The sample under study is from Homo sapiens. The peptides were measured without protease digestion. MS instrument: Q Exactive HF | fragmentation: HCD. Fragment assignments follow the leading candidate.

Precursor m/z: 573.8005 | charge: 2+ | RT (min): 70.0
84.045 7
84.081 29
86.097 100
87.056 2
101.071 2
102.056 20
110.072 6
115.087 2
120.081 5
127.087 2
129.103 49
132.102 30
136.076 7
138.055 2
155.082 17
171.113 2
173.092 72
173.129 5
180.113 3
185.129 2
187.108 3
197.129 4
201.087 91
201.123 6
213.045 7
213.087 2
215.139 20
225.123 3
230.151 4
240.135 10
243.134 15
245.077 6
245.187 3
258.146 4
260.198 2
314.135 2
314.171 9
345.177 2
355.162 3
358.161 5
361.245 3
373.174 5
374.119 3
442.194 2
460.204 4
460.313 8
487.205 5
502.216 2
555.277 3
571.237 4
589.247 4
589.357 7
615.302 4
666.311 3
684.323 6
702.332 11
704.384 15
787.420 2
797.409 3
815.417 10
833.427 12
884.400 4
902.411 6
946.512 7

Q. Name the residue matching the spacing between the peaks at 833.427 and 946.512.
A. The match is leucine or isoleucine (L/I): gap 113.085, residue mass 113.084.

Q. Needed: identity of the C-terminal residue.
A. Leucine or isoleucine (L/I)

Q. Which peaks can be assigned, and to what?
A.
mz,ion
132.102,y1+ +L
245.187,y2+ +L
460.313,y4+ +KS
589.357,y5+ +E
704.384,y6+ +D
833.427,y7+ +E
946.512,y8+ +L
201.087,b2+ +AE
314.171,b3+ +L
902.411,b8+
815.417,y7-H2O+
884.400,b8-H2O+
173.092,a2+
173.129,internal SL-CO
201.123,internal SL
215.139,internal EL-CO
225.123,internal EL-H2O
230.151,internal EK-CO
240.135,internal EK-H2O
243.134,internal EL
245.077,internal ED
258.146,internal EK
345.177,internal EKS
355.162,internal DEK-H2O
358.161,internal LED
373.174,internal DEK
374.119,internal EDE
460.204,internal DEKS
487.205,internal ELED
502.216,internal EDEK
84.045,immonium E-H2O
84.081,immonium K-NH3
86.097,immonium L/I
102.056,immonium E

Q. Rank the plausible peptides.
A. AELEDEKSLL
Confidence: 0.99
Next best: none

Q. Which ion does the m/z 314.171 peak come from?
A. Assignment for m/z 314.171: b3+, i.e. the first 3 residues (AEL), charge 1+.

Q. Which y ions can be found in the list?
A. y1, y2, y4, y5, y6, y7 and y8.

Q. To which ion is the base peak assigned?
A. The peak at m/z 86.097 comes from immonium L/I, that is, the immonium ion of leucine or isoleucine.

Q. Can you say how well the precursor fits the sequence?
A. Compared with the calculated m/z (573.7981), the error amounts to +4.2 ppm.